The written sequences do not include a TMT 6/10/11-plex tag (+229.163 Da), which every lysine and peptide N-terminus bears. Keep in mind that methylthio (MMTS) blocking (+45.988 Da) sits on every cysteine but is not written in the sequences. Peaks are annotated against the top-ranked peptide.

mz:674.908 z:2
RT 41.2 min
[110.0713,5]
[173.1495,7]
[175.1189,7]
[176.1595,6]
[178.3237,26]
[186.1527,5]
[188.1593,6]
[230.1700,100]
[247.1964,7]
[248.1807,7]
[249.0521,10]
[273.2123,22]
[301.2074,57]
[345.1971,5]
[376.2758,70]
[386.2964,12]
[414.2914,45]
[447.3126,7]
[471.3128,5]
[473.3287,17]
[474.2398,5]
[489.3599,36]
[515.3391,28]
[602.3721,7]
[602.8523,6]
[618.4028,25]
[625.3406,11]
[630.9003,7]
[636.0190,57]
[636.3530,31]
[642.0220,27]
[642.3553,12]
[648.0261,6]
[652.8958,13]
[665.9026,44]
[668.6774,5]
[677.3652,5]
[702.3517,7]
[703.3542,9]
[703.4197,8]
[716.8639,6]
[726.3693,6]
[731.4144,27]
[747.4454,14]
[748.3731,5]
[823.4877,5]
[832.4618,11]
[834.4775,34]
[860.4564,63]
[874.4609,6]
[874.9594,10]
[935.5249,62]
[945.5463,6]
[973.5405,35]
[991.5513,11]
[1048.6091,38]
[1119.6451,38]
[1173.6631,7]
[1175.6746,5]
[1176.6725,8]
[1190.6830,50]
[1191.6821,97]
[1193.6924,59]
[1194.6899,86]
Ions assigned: 230.1700 is tag ion | 273.2123 is a1 | 301.2074 is b1 | 376.2758 is y1 | 386.2964 is a2 | 414.2914 is b2 | 489.3599 is y2 | 515.3391 is b3 | 602.3721 is b4 | 618.4028 is y3 | 665.9026 is prec-H2O^2 | 703.4197 is a5 | 731.4144 is b5 | 747.4454 is y4 | 832.4618 is a6 | 834.4775 is y5 | 860.4564 is b6 | 935.5249 is y6 | 945.5463 is a7 | 973.5405 is b7 | 1048.6091 is y7
Peptide: ALTSEEIK
P(correct): 0.99
Mods: only the fixed ones; Calculated mass: 1347.8015 Da; Matched intensity: 51%; Cleavages seen: 7 of 7; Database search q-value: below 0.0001; Protein match: Titin (Ttn, A2ASS6); Position in protein: 34765-34772; Order not shown by the fragments: none

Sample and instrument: Sample organism: Mus musculus. Sample details: strain: C57BL/6J; material: quadriceps muscle; extract: TiO2 phosphopeptide enrichment (acetyl-lysine flow-through); sex: female; mixed groups: young, aged, aged + Corylin, pooled reference. The peptides come from proteins digested with trypsin. Instrument = Orbitrap Fusion Lumos.